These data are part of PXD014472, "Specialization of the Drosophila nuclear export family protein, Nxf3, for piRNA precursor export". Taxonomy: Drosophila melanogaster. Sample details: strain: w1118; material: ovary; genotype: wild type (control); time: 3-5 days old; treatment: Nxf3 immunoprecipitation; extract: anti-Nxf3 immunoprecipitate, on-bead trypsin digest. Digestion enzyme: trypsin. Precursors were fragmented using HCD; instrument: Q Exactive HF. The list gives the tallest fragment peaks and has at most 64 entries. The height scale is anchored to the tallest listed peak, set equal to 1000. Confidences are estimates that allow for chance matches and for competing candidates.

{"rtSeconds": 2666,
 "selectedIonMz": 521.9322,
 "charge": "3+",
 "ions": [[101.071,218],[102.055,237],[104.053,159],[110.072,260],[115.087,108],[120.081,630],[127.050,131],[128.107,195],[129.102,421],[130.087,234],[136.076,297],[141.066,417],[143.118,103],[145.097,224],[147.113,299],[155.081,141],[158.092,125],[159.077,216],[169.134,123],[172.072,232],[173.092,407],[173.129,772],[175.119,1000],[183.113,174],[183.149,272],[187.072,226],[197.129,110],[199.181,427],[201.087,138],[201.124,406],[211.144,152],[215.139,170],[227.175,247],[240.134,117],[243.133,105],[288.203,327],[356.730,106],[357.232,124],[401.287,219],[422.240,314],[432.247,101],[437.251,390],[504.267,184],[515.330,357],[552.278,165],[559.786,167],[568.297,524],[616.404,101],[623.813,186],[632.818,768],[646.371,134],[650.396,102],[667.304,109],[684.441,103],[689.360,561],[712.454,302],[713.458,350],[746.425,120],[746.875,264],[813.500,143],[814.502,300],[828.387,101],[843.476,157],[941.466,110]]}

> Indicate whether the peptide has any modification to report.
No modification to report.

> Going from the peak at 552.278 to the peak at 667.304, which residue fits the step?
The gap comes to 115.026. The residue that fits is aspartate (D), residue mass 115.027.

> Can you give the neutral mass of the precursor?
It comes to 1562.775 Da, via (m/z − 1.00728) × 3.

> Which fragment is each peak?
175.119	y1
437.251	y3
552.278	y4
667.304	y5
504.267	y8(2+)
568.297	y9(2+)
632.818	y10(2+)
689.360	y11(2+)
746.875	y12(2+)
187.072	b2
158.092	y1-NH3
559.786	y9-NH3(2+)
623.813	y10-H2O(2+)
159.077	a2
101.071	imm Q
102.055	imm E
136.076	imm Y

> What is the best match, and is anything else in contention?
  ADIEQALRDDYVR - 0.99

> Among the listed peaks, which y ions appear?
y1, y3, y4, y5, y8, y9, y10, y11 and y12.

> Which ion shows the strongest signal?
The ion at m/z 175.119 is y1, corresponding to the last residue (R), charge 1+.

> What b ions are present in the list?
b2.

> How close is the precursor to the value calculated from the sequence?
The theoretical m/z is 521.9302, which gives an error of +3.8 ppm.